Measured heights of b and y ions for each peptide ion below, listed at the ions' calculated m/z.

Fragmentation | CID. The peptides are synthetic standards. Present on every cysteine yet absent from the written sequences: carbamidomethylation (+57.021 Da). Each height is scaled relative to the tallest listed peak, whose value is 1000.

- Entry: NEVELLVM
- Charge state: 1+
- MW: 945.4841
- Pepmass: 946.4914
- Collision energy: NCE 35
343.161 ... 105 (b3)
472.204 ... 132 (b4)
475.295 ... 26 (y4)
585.288 ... 447 (b5)
604.337 ... 53 (y5)
698.372 ... 1000 (b6)
797.440 ... 947 (b7)

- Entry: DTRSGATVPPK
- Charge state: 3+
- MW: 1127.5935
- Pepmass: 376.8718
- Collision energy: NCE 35
147.113 ... 10 (y1)
171.113 ... 40 (y3^2+)
217.082 ... 20 (b2)
220.647 ... 40 (y4^2+)
244.166 ... 20 (y2)
271.171 ... 70 (y5^2+)
294.640 ... 100 (b6^2+)
306.689 ... 20 (y6^2+)
335.200 ... 10 (y7^2+)
341.218 ... 1000 (y3)
345.164 ... 90 (b7^2+)
394.698 ... 350 (b8^2+)
440.287 ... 120 (y4)
443.225 ... 80 (b9^2+)
456.767 ... 60 (y9^2+)
491.751 ... 20 (b10^2+)
517.237 ... 10 (b5)
541.334 ... 70 (y5)
588.274 ... 80 (b6)
689.321 ... 70 (b7)
788.390 ... 10 (b8)

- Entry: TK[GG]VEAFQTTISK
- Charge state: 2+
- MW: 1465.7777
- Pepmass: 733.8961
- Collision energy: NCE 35
234.145 ... 50 (y2)
339.195 ... 10 (y6^2+)
344.193 ... 220 (b2)
347.229 ... 50 (y3)
395.708 ... 20 (b6^2+)
412.729 ... 30 (y7^2+)
443.261 ... 370 (b3)
448.277 ... 50 (y4)
459.738 ... 40 (b7^2+)
510.261 ... 10 (b8^2+)
549.324 ... 140 (y5)
560.785 ... 20 (b9^2+)
562.303 ... 30 (y10^2+)
572.304 ... 210 (b4)
617.327 ... 80 (b10^2+)
643.341 ... 120 (b5)
660.843 ... 60 (b11^2+)
677.383 ... 380 (y6)
683.372 ... 120 (y11^2+)
790.409 ... 100 (b6)
824.451 ... 210 (y7)
895.488 ... 410 (y8)
918.468 ... 80 (b7)
1019.516 ... 80 (b8)
1024.531 ... 660 (y9)
1120.563 ... 80 (b9)
1123.599 ... 1000 (y10)
1233.647 ... 150 (b10)
1320.679 ... 60 (b11)

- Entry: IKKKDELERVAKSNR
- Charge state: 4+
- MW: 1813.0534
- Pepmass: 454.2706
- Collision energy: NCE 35
242.186 ... 30 (b2)
249.692 ... 20 (b4^2+)
277.503 ... 20 (y7^3+)
307.205 ... 50 (b5^2+)
358.212 ... 50 (y9^3+)
371.727 ... 30 (b6^2+)
376.194 ... 50 (y3)
401.226 ... 80 (y10^3+)
415.751 ... 30 (y7^2+)
428.269 ... 30 (b7^2+)
437.598 ... 10 (b11^3+)
439.569 ... 50 (y11^3+)
480.273 ... 110 (y8^2+)
482.267 ... 120 (y12^3+)
504.289 ... 20 (y4)
524.965 ... 1000 (y13^3+)
536.815 ... 110 (y9^2+)
547.321 ... 20 (b14^3+)
567.664 ... 690 (y14^3+)
570.840 ... 30 (b9^2+)
601.336 ... 120 (y10^2+)
613.403 ... 20 (b5)
658.849 ... 150 (y11^2+)
719.941 ... 10 (b12^2+)
722.897 ... 170 (y12^2+)
786.944 ... 50 (y13^2+)

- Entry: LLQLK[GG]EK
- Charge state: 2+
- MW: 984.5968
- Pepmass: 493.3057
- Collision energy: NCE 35
147.113 ... 20 (y1)
227.175 ... 290 (b2)
276.155 ... 90 (y2)
355.234 ... 240 (b3)
380.222 ... 240 (y5^2+)
420.253 ... 10 (b6^2+)
436.764 ... 420 (y6^2+)
468.318 ... 130 (b4)
518.293 ... 300 (y3)
631.377 ... 500 (y4)
710.456 ... 140 (b5)
759.436 ... 1000 (y5)
839.499 ... 90 (b6)
872.520 ... 50 (y6)

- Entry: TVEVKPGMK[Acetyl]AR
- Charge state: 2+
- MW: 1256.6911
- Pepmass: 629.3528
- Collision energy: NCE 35
201.123 ... 70 (b2)
246.156 ... 10 (y2)
330.166 ... 200 (b3)
351.192 ... 10 (y6^2+)
356.205 ... 20 (b7^2+)
415.239 ... 80 (y7^2+)
416.262 ... 30 (y3)
429.234 ... 140 (b4)
464.773 ... 100 (y8^2+)
506.778 ... 50 (b9^2+)
529.295 ... 130 (y9^2+)
542.297 ... 20 (b10^2+)
547.302 ... 20 (y4)
557.329 ... 30 (b5)
578.829 ... 20 (y10^2+)
604.324 ... 40 (y5)
654.382 ... 10 (b6)
701.376 ... 1000 (y6)
829.471 ... 220 (y7)
842.444 ... 30 (b8)
928.540 ... 60 (y8)
1012.550 ... 10 (b9)
1057.582 ... 70 (y9)
1083.587 ... 20 (b10)

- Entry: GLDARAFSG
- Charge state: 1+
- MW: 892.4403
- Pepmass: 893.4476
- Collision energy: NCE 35
513.278 ... 30 (b5)
584.315 ... 20 (b6)
608.315 ... 1000 (y6)
723.342 ... 30 (y7)
731.383 ... 20 (b7)
818.416 ... 150 (b8)
836.426 ... 20 (y8)

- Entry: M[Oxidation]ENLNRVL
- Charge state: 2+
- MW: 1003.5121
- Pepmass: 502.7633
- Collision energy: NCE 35
231.170 ... 90 (y2)
277.085 ... 190 (b2)
364.724 ... 10 (y6^2+)
387.271 ... 530 (y3)
391.128 ... 200 (b3)
429.246 ... 410 (y7^2+)
437.216 ... 1000 (b7^2+)
614.398 ... 210 (y5)
618.255 ... 50 (b5)
728.441 ... 360 (y6)
774.356 ... 200 (b6)
857.484 ... 40 (y7)
873.425 ... 70 (b7)

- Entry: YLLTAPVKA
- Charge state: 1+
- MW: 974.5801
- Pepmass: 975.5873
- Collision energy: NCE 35
317.218 ... 10 (y3)
414.271 ... 1000 (y4)
485.308 ... 150 (y5)
562.324 ... 90 (b5)
586.356 ... 230 (y6)
659.376 ... 50 (b6)
699.440 ... 90 (y7)
758.445 ... 50 (b7)
812.524 ... 70 (y8)
886.540 ... 230 (b8)

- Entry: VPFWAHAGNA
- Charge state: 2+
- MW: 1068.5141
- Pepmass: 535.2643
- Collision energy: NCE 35
197.128 ... 50 (b2)
204.098 ... 20 (y2)
261.119 ... 10 (y3)
332.156 ... 40 (y4)
344.197 ... 50 (b3)
369.690 ... 20 (b6^2+)
405.208 ... 20 (b7^2+)
433.719 ... 30 (b8^2+)
437.204 ... 160 (y8^2+)
469.215 ... 60 (y5)
485.730 ... 1000 (y9^2+)
490.741 ... 370 (b9^2+)
540.253 ... 40 (y6)
601.313 ... 20 (b5)
726.332 ... 180 (y7)
738.372 ... 100 (b6)
809.409 ... 50 (b7)
866.431 ... 40 (b8)
873.400 ... 290 (y8)
970.453 ... 80 (y9)

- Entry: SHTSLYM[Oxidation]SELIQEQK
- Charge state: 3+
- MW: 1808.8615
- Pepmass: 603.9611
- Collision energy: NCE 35
225.098 ... 20 (b2)
266.640 ... 20 (y4^2+)
275.171 ... 40 (y2)
323.182 ... 50 (y5^2+)
345.166 ... 20 (b6^2+)
379.724 ... 90 (y6^2+)
404.214 ... 250 (y3)
413.178 ... 10 (b4)
418.684 ... 270 (b7^2+)
444.245 ... 40 (y7^2+)
462.200 ... 60 (b8^2+)
487.761 ... 80 (y8^2+)
526.262 ... 460 (b5)
532.273 ... 460 (y4)
561.279 ... 150 (y9^2+)
583.263 ... 1000 (b10^2+)
639.805 ... 690 (b11^2+)
642.811 ... 20 (y10^2+)
645.357 ... 490 (y5)
689.325 ... 170 (b6)
703.835 ... 490 (b12^2+)
742.869 ... 60 (y12^2+)
758.441 ... 490 (y6)
768.356 ... 180 (b13^2+)
793.393 ... 50 (y13^2+)
832.385 ... 610 (b14^2+)
836.361 ... 120 (b7)
887.483 ... 50 (y7)
923.393 ... 40 (b8)
974.515 ... 130 (y8)
1052.435 ... 100 (b9)
1165.519 ... 70 (b10)
1278.604 ... 20 (b11)